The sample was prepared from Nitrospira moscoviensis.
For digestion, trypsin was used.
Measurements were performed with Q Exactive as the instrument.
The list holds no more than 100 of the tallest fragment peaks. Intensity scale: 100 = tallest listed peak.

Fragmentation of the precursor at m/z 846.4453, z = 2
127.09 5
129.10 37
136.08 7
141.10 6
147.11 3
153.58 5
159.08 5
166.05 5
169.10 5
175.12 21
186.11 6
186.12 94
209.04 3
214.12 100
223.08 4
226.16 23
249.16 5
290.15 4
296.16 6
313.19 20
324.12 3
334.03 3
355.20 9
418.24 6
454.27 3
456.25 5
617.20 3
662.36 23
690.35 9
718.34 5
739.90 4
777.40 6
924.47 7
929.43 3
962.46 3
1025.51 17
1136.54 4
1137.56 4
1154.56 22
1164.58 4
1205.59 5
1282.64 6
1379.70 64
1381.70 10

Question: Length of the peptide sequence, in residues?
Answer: It contains 14 residues.

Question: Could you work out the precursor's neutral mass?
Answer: It is 1690.876 Da, since (m/z − 1.00728) × 2 gives that value.

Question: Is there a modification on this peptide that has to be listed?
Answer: No.

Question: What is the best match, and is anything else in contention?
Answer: {"NVVPKETFDMIKDR": "almost certain, 99%"}

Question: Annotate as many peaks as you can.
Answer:
m/z 175.12: y1
m/z 186.12: a2
m/z 214.12: b2
m/z 226.16: int(PK)
m/z 290.15: y2
m/z 296.16: b3-NH3
m/z 313.19: b3
m/z 355.20: int(PKE)
m/z 418.24: y3
m/z 456.25: int(PKET)
m/z 662.36: y5
m/z 690.35: y11^2+
m/z 718.34: int(PKETFD)
m/z 739.90: y12^2+
m/z 777.40: y6
m/z 924.47: y7
m/z 1025.51: y8
m/z 1136.54: y9-H2O
m/z 1154.56: y9
m/z 1282.64: y10
m/z 1379.70: y11

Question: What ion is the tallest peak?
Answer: The signal at m/z 214.12 is annotated b2: the first 2 residues (NV), charge 1+.

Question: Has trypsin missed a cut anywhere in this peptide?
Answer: 2, C-terminal to K5 and K12.